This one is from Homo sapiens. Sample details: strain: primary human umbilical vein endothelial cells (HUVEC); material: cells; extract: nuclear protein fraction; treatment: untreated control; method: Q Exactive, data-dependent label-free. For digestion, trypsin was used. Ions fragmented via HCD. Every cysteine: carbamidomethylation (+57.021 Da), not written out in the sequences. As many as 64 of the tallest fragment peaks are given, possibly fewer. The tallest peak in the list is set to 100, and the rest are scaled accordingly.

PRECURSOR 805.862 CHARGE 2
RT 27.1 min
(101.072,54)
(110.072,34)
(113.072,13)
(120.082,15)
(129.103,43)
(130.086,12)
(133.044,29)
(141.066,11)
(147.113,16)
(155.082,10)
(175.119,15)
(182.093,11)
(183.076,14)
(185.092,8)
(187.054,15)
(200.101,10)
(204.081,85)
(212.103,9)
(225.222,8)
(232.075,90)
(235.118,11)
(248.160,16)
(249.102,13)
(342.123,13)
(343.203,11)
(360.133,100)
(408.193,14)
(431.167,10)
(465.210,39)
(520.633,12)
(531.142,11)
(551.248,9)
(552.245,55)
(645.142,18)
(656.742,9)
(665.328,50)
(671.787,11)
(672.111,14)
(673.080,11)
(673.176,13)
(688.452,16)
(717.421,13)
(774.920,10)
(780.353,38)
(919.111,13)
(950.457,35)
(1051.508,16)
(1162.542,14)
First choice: CAQAQ(deam)TGIDLSGCTK, 0.90; or CAQAQTGIDLSGCTK as its M+1 isotope, 0.10
Molecular formula: C63H107N19O26S2
Explained intensity: 68%
Bond coverage: 12 of 14
From protein: Cell cycle and apoptosis regulator protein 2 (CCAR2, Q8N163)
Species: Homo sapiens
Precursor neutral mass: 1609.709 Da
Labelled peaks (best match):
- b3, 360.13
- b2, 232.08
- a2, 204.08
- y5, 552.25
- immonium Q, 101.07
- y6, 665.33
- y1-H2O, 129.10
- y4, 465.21
- y7, 780.35
- y9, 950.46
- a1, 133.04
- y2, 248.16
- y10, 1051.51
- y1, 147.11
- y11-H2O, 1162.54
- y3, 408.19
- b3-H2O, 342.12
- y1-NH3, 130.09
- b4, 431.17
- int(AQ), 200.10